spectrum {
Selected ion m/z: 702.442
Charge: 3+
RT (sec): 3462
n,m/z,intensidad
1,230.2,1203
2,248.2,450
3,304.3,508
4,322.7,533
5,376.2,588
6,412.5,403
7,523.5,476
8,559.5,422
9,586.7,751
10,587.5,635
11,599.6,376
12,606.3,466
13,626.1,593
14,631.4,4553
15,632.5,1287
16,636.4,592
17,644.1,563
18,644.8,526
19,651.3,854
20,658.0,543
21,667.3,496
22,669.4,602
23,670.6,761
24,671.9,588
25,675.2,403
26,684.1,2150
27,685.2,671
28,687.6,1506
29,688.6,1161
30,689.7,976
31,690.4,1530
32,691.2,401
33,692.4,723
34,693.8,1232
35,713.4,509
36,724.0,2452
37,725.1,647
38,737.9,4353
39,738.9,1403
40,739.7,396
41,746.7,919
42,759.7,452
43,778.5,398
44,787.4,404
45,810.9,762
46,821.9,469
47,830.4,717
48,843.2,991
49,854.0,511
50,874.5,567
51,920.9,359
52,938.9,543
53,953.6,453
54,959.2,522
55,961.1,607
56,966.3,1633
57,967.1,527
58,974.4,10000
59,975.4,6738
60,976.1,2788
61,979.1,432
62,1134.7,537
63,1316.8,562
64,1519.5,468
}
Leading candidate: [TMT6plex]-K[TMT6plex]TPTSSGK[TMT6plex]PSAK[TMT6plex]
ID confidence: 0.99
Chemical formula: C82[13C]16H169N19[15N]4O26
Calculated mass: 2104.3027 Da
Intensity explained: 16%
Bonds covered: 3 of 11
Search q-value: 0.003
Protein: DNA topoisomerase 2-beta (TOP2B, Q02880)
Location: 1316-1327
Residues whose order the peaks leave open: K1-S6, G7-K8, P9-A11
Ions assigned:
376.2	y1+
523.5	y6++
631.4	y4+
632.5	y4+ isotope
737.9	b8++

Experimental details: In terms of species, the sample is from Homo sapiens. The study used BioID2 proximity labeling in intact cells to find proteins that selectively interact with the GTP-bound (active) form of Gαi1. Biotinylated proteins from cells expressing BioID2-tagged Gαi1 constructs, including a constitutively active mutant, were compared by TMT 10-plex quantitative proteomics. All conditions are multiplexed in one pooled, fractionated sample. Proteins were cut into peptides with trypsin. Instrument: Orbitrap Fusion; fragmentation: CID. Low-resolution MS/MS; allow 0.5 m/z on fragment masses.